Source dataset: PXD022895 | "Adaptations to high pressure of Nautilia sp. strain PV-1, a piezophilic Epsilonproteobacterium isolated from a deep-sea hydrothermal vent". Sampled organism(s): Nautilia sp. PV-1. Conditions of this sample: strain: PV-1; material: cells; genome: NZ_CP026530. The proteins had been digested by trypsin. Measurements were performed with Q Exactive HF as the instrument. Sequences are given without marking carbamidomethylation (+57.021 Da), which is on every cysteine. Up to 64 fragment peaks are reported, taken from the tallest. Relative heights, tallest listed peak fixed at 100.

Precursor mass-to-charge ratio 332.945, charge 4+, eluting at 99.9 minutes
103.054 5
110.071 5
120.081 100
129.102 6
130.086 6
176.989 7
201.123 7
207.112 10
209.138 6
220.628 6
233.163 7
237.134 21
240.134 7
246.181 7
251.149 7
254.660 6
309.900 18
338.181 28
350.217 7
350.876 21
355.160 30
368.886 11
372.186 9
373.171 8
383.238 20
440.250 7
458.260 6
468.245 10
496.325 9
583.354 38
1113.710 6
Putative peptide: EKDILFSLHVK 99%
Modified residues: none; Cleavages seen: 5 of 10; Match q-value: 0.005; Protein match: Isocitrate dehydrogenase [NADP] (NAMH_1235, B9L5J0); Order not shown by the fragments: E1-D3, I4-F6, V10-K11
Labelled peaks:
103.054 5 n/a
110.071 5 immonium H
120.081 100 immonium F
129.102 6 y(1)-H2O+
130.086 6 y(1)-NH3+
176.989 7 n/a
201.123 7 int(SL)
207.112 10 n/a
209.138 6 int(HV-CO)
220.628 6 n/a
233.163 7 n/a
237.134 21 int(HV)
240.134 7 b(2)-H2O+
246.181 7 y(2)+
251.149 7 int(LH)
254.660 6 n/a
309.900 18 n/a
338.181 28 int(SLH)
350.217 7 int(LHV)
350.876 21 n/a
355.160 30 b(3)-H2O+
368.886 11 n/a
372.186 9 n/a
373.171 8 b(3)+
383.238 20 y(3)+
440.250 7 n/a
458.260 6 n/a
468.245 10 b(4)-H2O+
496.325 9 y(4)+
583.354 38 y(5)+
1113.710 6 n/a